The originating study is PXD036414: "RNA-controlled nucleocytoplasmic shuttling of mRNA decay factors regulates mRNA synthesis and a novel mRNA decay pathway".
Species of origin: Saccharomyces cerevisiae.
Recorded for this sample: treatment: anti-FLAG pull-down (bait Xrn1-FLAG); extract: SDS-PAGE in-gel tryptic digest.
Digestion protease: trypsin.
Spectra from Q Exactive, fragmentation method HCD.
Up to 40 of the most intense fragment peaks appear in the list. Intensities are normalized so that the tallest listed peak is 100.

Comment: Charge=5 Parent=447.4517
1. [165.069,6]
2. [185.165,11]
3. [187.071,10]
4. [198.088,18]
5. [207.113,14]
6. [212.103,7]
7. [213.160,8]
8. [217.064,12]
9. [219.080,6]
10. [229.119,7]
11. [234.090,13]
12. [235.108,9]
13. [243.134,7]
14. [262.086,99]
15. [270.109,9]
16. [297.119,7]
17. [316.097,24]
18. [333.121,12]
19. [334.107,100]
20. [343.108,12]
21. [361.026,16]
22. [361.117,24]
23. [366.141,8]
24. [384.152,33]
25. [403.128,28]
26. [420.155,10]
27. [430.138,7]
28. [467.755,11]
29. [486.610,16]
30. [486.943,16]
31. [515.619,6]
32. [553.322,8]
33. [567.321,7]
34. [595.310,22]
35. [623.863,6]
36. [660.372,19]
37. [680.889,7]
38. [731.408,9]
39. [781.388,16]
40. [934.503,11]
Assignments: 185.165 a2+; 213.160 b2+; 467.755 y8++; 486.610 y13+++; 486.943 y13+++ isotope; 515.619 y14+++; 553.322 y5+; 567.321 y10++; 623.863 y11++; 680.889 y12++; 934.503 y8+
Sequence: VIIEFSSPNIAKPFHAGHLR
Certainty: 0.90
Theoretical neutral mass: 2232.2168 Da
Share of listed intensity explained: 16%
Protein match: Arginine--tRNA ligase, cytoplasmic (YDR341C, Q05506)
Protein positions: 145-164